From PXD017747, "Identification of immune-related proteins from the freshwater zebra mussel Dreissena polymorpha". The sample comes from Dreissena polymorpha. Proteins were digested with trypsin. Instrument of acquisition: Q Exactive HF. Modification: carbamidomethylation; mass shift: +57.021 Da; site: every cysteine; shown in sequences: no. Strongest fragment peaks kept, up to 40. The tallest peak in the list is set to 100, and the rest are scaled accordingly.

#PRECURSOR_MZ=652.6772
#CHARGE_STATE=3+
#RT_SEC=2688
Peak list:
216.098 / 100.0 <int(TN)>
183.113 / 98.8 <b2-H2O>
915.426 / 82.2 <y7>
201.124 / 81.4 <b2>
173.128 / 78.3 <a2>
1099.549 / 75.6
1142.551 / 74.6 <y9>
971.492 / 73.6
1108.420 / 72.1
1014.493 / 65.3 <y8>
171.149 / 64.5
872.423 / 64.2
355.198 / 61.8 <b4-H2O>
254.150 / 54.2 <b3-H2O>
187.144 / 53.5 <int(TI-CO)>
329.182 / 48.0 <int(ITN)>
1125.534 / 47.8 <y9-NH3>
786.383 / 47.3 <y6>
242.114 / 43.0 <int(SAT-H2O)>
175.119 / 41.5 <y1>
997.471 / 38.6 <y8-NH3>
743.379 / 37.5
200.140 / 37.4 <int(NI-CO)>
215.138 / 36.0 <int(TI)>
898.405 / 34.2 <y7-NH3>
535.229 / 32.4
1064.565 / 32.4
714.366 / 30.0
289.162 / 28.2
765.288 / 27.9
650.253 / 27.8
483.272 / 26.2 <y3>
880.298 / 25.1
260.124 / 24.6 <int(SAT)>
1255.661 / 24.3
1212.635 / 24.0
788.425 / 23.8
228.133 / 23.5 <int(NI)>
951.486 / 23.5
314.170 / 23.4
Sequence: LSATITNIQVESSEHK(carb)R (highly likely, 85%)
Modifications: carbamylation on K16 | Molecular formula: C81H138N26O30 | Monoisotopic mass: 1955.0072 Da | Mass error: +1.3 ppm | Intensity explained: 63% | Cleavages seen: 7 of 16 | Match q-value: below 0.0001 | Measured neutral mass: 1955.010 Da